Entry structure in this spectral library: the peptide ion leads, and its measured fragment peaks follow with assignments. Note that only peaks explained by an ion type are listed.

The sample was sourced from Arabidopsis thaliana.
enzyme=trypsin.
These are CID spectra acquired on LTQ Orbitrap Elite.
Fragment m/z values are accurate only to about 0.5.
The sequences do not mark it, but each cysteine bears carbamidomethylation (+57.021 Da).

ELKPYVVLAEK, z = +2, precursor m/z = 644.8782
347.26 1 y(3)
523.84 4 y(9)++
580.51 3 y(10)++
635.98 100 precursor-H2O++
918.91 13 y(8)
Estimated confidence: very strong